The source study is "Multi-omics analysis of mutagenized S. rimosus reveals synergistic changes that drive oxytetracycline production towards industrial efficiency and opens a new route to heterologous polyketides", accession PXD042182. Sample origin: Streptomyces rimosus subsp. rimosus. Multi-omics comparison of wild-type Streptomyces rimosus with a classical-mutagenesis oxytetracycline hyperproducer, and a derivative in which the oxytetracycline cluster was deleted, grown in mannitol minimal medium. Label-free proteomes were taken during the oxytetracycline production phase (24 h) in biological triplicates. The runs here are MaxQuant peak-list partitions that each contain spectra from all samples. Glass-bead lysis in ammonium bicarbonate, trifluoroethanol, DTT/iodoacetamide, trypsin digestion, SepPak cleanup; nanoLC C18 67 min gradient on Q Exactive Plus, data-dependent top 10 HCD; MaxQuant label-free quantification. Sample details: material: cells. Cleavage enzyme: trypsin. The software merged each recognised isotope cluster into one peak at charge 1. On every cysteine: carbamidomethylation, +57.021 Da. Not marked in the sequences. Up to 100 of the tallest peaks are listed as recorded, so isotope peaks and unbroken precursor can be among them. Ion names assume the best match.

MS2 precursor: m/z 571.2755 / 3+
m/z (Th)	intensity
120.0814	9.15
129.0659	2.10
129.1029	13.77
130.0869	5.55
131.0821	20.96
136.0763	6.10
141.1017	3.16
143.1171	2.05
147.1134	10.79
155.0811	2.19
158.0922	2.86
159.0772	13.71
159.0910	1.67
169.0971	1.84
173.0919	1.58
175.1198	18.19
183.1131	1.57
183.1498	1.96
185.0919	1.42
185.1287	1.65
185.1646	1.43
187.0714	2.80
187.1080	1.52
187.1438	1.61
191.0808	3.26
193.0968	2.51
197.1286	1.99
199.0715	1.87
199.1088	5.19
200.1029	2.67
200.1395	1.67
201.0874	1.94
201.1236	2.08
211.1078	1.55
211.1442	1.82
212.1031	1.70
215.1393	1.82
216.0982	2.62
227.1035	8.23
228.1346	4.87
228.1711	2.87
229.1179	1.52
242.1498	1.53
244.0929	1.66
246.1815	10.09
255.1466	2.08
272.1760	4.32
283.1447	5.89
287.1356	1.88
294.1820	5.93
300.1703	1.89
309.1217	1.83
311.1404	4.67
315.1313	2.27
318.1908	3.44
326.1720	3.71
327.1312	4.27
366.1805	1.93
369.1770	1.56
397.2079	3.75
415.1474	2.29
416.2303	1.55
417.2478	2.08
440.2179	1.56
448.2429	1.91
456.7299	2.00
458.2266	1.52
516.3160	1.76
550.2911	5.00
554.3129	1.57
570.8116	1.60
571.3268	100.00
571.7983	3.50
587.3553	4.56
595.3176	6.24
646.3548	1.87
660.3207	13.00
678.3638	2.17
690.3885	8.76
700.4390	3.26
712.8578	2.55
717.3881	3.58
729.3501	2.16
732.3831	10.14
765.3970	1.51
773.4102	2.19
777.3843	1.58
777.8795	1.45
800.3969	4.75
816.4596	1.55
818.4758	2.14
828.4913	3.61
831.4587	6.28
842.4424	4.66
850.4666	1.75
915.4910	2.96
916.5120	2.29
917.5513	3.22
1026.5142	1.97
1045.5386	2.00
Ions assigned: y1-H2O (129.1029); y1-NH3 (130.0869); a2 (131.0821); y1 (147.1134); b2 (159.0772); y2-H2O (228.1711); y2 (246.1815); internal SQA (287.1356); internal LPD (326.1720); internal LDH (366.1805); internal PDSD (415.1474); y4 (448.2429); y6 (660.3207); y13^2+ (712.8578); y7 (773.4102); y14^2+ (777.3843); y14^2+ isotope (777.8795)
Sequence: SAESQALDHLPDSDVK 0.99
Modified residues: none | Elemental formula: C71H114N20O29 | Calculated mass: 1710.8061 Da | Precursor error: -0.8 ppm | Explained intensity: 23% | Backbone bonds with an ion: 7 of 15 | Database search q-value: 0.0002 | Protein match: RNA polymerase sigma factor (sigR, A0ABY3YZK6) | Location: 186-201 | Order taken from the database: S1-A2, S4-H9, P11-D12, S13-D14